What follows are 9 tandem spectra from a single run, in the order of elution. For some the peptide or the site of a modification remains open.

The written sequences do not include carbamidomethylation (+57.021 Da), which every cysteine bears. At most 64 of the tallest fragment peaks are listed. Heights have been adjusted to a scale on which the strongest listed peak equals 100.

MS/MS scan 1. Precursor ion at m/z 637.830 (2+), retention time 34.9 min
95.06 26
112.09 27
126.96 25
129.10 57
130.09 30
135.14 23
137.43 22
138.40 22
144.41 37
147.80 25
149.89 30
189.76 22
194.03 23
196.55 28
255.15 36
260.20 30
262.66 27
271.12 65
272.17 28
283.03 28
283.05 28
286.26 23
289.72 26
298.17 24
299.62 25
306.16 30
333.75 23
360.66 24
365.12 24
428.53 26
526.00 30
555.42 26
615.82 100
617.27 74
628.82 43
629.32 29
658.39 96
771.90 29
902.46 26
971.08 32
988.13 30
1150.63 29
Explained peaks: 272.17 y2 +PR, 658.39 y6, 617.27 b5, 902.46 b8 +LTA, 255.15 y2-NH3, 271.12 b2-NH3, 628.82 p-H2O++, 629.32 p-NH3++, 112.09 Imm-R-NH3
Peptide call: MRDVDLTATPR 90%
Modified residues: none; Chemical formula: C52H91N17O18S

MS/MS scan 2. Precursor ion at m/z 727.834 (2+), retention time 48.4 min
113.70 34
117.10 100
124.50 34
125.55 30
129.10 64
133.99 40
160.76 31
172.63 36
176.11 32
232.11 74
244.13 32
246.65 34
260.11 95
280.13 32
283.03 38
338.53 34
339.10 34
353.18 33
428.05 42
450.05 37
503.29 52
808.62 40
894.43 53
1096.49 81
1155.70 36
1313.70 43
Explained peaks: 503.29 y4, 894.43 y7 +FED, 1096.49 y9 +SD, 260.11 b2 +VC, 129.10 y1-H2O, 232.11 a2
Peptide call: VCVSDFEDEARK 90%
Modified residues: only the fixed ones; Chemical formula: C60H95N17O23S

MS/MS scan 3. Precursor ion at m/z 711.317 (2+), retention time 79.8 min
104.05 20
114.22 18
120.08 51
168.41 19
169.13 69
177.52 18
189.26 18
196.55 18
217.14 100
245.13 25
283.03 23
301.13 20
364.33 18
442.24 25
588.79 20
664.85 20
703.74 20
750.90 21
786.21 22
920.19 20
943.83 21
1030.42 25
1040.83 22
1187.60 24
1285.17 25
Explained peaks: 1030.42 y8, 245.13 b2 +IM, 217.14 a2, 104.05 Imm-M, 120.08 Imm-F
Peptide call: IMFCQTYAEMK 60%; or something else 40%

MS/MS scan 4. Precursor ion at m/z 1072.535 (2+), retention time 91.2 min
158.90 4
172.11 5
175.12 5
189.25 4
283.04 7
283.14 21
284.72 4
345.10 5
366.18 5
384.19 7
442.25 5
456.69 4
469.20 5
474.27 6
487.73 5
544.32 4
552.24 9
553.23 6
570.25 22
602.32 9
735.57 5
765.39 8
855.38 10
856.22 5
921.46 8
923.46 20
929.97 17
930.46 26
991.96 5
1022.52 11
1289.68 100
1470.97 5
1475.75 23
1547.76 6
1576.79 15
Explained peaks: 175.12 y1 +R, 474.27 y4 +GLE, 602.32 y6 +GA, 765.39 y7 +Y, 923.46 y9 +SA, 1022.52 y10 +V, 1289.68 y13 +PGL, 1475.75 y15 +GE, 1576.79 y16 +T, 929.97 y19++ +PGQ, 855.38 b9, 921.46 y19-NH3++, 283.14 PGQ internal, 384.19 PGQT internal, 570.25 PGQTGE internal, 930.46 y19++ isotope
Peptide call: VGEPGQTGEPGLVSAYGAGLER 90%
Modified residues: none; Chemical formula: C92H146N26O33

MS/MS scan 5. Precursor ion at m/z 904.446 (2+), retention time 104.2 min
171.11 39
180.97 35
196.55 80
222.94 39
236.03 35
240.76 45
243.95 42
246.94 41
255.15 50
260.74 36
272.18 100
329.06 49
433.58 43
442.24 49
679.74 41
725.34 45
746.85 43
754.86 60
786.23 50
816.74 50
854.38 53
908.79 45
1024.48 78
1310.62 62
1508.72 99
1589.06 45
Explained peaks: 725.34 y5, 854.38 y6 +E, 1024.48 y8 +GL, 1310.62 y11 +ATN, 1508.72 y13 +PT, 754.86 y13++, 272.18 a2
Peptide call: WIPTATNGLELNYCR 90%
Modified residues: only the fixed ones; Chemical formula: C80H122N22O24S

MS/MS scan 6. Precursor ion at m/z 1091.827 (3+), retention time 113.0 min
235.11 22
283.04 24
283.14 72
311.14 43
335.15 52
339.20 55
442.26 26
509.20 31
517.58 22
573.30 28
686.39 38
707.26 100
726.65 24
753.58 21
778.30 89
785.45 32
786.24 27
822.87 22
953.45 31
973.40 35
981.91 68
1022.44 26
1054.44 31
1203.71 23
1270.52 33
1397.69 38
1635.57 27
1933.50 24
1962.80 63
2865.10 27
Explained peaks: 335.15 y2 +CR, 707.26 y5 +PCD, 778.30 y6 +A, 1054.44 y8 +YI, 1270.52 y10 +SE, 1962.80 y17, 981.91 y17++, 311.14 b2 +YF, 973.40 y17-NH3++, 1022.44 y18-H2O++, 509.20 b4-H2O, 283.14 a2, 235.11 FS internal, 339.20 PLQ internal, 573.30 PLQAY internal, 686.39 PLQAYI internal
Peptide call: YFSEPLQAYIVPSGDAHQSEYIAPCDCR 90%
Modified residues: only the fixed ones; Chemical formula: C144H209N37O47S2

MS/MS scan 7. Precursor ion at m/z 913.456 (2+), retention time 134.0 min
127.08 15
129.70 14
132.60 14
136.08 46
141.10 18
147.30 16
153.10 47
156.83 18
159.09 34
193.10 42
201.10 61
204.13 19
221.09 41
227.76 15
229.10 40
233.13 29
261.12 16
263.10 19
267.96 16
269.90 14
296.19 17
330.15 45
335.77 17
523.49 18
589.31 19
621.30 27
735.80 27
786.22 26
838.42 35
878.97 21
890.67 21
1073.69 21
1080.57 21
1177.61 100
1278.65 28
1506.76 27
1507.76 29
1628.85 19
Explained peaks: 204.13 y2 +GK, 838.42 y8, 1080.57 y10 +EI, 1177.61 y11 +P, 589.31 y11++, 1278.65 y12 +T, 1506.76 y14 +PM, 221.09 b2 +GY, 193.10 a2, 330.15 PMT internal, 136.08 Imm-Y, 1507.76 y14 isotope
Peptide call: GYVPMTPEIFSSIAEGK 90%
Modified residues: none; Chemical formula: C83H128N18O26S

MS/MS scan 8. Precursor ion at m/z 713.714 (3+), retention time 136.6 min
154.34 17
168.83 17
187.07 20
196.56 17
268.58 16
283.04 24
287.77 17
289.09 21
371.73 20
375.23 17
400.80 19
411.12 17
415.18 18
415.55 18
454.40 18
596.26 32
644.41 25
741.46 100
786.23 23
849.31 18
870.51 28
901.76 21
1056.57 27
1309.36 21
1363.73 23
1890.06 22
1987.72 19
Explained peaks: 375.23 y3 +VTR, 644.41 y6 +GIV, 741.46 y7 +P, 870.51 y8 +E, 1056.57 y10 +GE, 187.07 b2 +EG, 596.26 b7-H2O
Peptide call: EGGLGEAVLSAVGEEPGIVVTR 90%
Modified residues: none; Chemical formula: C92H155N25O33

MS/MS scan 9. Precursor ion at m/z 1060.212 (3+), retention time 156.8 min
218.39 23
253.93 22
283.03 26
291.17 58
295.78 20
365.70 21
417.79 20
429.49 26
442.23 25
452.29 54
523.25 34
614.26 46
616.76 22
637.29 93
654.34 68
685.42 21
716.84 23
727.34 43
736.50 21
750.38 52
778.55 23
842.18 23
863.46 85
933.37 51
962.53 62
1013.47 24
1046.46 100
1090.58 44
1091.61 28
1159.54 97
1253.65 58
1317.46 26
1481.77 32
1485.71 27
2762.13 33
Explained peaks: 291.17 y3 +SGK, 523.25 y5 +TM, 637.29 y6 +N, 750.38 y7 +L, 863.46 y8 +I, 962.53 y9 +V, 1090.58 y10 +Q, 1253.65 y11 +Y, 1481.77 y13 +DL, 933.37 b8, 1046.46 b9 +L, 1159.54 b10 +L, 452.29 PLLQ internal, 614.26 PECQV internal, 654.34 PLLQSD internal, 727.34 PECQVL internal
Peptide call: FGDPECQVLLPLLQSDLYQVILNTMSGK 90%
Modified residues: only the fixed ones; Chemical formula: C142H228N34O44S2

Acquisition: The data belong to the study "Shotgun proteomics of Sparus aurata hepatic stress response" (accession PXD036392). The analysed material came from Sparus aurata. Sample conditions: material: liver; trial: net handling; time: 45 days. The enzyme used for digestion was trypsin. The instrument in this experiment was Q Exactive.